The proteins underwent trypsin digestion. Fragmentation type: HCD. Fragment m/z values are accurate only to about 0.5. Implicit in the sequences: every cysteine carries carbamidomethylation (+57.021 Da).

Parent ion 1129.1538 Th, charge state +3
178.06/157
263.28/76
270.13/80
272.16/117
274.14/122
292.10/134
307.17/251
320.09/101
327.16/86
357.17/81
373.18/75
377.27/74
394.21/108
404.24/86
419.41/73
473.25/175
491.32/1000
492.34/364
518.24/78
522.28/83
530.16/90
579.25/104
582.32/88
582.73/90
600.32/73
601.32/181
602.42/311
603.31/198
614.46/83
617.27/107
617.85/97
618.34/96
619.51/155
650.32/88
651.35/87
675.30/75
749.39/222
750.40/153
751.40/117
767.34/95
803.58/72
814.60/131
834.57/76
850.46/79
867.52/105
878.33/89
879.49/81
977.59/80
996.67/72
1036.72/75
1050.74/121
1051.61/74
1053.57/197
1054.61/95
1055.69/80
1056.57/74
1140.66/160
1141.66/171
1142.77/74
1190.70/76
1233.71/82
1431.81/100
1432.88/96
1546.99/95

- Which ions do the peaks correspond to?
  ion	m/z
y(2)	307.17
y(3)	394.21
y(4)	491.32
y(5)	619.51
y(7)	867.52
y(8)	996.67
y(9)	1053.57
y(10)	1140.66
y(12)	1431.81
b(3)	272.16
b(5)	579.25
b(6)	650.32
b(7)	749.39
b(8)	878.33
y(3)-NH3	377.27
y(4)-H2O	473.25
y(5)-H2O	601.32
y(5)-NH3	602.42
y(9)-NH3	1036.72
b(15)-H2O²⁺	834.57
a(4)	404.24
b(19)-H2O²⁺ or b(10)	1050.74
y(4) 13C	492.34
y(9) 13C	1054.61
y(12) 13C	1432.88

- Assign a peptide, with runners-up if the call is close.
  TGICM[Oxidation]AVEGDNCVFDGVIYQSGETFQPSCK
Confidence: 99%

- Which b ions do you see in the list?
  b3, b5, b6, b7 and b8.

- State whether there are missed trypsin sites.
  Zero.